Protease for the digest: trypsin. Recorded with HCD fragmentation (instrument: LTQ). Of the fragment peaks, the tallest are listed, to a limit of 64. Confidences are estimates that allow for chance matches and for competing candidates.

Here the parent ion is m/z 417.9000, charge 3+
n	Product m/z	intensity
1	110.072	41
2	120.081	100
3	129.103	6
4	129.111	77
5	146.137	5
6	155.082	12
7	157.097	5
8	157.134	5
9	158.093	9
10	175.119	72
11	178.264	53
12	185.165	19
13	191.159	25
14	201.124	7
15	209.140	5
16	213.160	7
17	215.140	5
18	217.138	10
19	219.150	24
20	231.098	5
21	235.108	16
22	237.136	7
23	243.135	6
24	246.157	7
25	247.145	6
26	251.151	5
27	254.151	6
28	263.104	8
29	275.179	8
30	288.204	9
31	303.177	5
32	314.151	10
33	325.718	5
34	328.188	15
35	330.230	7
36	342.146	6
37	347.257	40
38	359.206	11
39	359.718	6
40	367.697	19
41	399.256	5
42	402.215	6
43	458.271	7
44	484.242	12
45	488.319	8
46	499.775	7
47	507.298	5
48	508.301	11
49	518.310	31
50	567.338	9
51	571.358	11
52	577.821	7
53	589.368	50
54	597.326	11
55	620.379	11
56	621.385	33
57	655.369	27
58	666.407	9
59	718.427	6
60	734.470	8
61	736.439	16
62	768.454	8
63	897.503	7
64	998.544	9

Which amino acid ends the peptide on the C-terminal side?
It is arginine (R).

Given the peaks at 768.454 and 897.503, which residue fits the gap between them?
The residue mass of glutamate (E) is 129.043, which matches the gap of 129.049.

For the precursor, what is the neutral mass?
The m/z less the proton mass (1.00728), all multiplied by 3, is 1250.678 Da.

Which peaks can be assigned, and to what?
{"110.072": "imm H", "120.081": "imm F", "155.082": "b_2", "158.093": "y_1-17", "175.119": "y_1", "254.151": "b_3", "328.188": "y_5^2", "367.697": "b_7^2", "402.215": "y_3-17", "484.242": "b_5", "499.775": "y_8^2", "518.310": "y_4", "577.821": "y_10^2", "597.326": "b_6", "655.369": "y_5", "768.454": "y_6", "897.503": "y_7", "998.544": "y_8"}

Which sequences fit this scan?
PGVTEIHVPFR
Conf.: almost certain, 99%
Other contenders: none

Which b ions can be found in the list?
b2, b3, b5, b6 and b7.